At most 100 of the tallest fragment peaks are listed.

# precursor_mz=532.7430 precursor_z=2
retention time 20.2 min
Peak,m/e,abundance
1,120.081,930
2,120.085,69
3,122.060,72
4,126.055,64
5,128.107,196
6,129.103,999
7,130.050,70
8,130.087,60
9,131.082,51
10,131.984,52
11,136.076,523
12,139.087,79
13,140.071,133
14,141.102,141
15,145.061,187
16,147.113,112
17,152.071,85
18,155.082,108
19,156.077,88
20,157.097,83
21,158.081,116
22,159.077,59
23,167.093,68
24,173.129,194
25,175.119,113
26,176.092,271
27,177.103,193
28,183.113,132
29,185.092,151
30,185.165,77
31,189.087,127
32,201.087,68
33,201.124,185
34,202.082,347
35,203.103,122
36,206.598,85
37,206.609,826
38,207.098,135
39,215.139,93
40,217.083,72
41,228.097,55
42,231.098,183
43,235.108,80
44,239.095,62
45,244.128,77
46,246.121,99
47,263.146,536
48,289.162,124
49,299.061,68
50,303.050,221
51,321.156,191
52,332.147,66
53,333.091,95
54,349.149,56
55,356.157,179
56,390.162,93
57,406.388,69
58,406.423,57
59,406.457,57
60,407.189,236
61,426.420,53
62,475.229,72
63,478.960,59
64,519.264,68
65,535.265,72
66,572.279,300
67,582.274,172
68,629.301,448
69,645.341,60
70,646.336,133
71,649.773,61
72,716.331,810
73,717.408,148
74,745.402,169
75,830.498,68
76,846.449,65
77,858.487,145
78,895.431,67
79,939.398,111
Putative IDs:
- SGGFSGPGENR (prob. 99%)
Modified residues: none; Elemental formula: C43H65N15O17; Calculated monoisotopic mass: 1063.4683 Da; Precursor mass error: +3.0 ppm; Backbone bonds with an ion: 8 of 10; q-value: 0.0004; Measured neutral mass: 1063.471 Da; Termini: one end was not made by the enzyme; Stretches of unproven order: S1-G2, G8-E9
Assigned peaks: Imm-F = 120.081, b2 = 145.061, y1 = 175.119, b3 = 202.082, y2 = 289.162, a4 = 321.156, b4 = 349.149, y4 = 475.229, y5 = 572.279, y6 = 629.301, y7 = 716.331

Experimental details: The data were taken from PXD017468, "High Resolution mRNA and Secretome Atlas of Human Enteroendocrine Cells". The sample is from Homo sapiens. The sample: material: organoid conditioned medium; treatment: forskolin; dose: 10 µM; time: 24 h secretion after 5 days differentiation; extract: 10 kDa filtrate, endogenous peptides. Peptides were generated by digestion with trypsin. The instrument in this experiment was Q Exactive HF; ions were fragmented by HCD.